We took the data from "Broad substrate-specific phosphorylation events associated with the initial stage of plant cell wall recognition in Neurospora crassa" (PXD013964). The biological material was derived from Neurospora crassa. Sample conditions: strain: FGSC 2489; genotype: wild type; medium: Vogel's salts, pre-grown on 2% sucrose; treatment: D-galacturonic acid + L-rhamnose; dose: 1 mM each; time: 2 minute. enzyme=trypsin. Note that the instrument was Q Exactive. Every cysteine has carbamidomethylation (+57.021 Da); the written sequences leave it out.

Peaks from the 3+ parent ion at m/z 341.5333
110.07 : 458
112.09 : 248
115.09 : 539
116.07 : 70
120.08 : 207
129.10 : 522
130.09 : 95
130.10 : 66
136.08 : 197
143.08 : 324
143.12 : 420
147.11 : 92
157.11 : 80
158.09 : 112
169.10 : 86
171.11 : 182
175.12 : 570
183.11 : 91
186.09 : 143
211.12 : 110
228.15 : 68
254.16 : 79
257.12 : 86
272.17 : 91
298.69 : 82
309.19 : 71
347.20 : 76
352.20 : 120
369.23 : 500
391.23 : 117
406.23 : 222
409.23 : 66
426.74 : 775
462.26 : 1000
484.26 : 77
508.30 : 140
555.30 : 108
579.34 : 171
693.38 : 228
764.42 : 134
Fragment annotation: 175.12 = y1 | 272.17 = y2 | 369.23 = y3 | 298.69 = y5++ | 391.23 = y7++ | 426.74 = y8++ | 462.26 = y9++ | 171.11 = b2 | 157.11 = y1-H2O | 158.09 = y1-NH3 | 254.16 = y2-H2O | 352.20 = y3-NH3 | 508.30 = y4-NH3 | 579.34 = y5-NH3 | 693.38 = y6-NH3 | 347.20 = y6-NH3++ | 764.42 = y7-NH3 | 143.12 = a2 | 115.09 = int AA-CO | 143.08 = int AA | 186.09 = int AN | 228.15 = int AR | 257.12 = int AAN | 112.09 = imm R-NH3
Likeliest peptide: VAAANARPPR
How sure: confident
Mods: none
Molecular formula: C43H75N17O12
Backbone bonds with an ion: 7 of 9
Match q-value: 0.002
From protein: Pyruvate decarboxylase (cfp, P33287)
Position in protein: 555-564
Taxon: Neurospora crassa
Measured neutral mass: 1021.578 Da
Peptide ends: one end was not made by the enzyme
Residues whose order the peaks leave open: A4-N5, A6-R7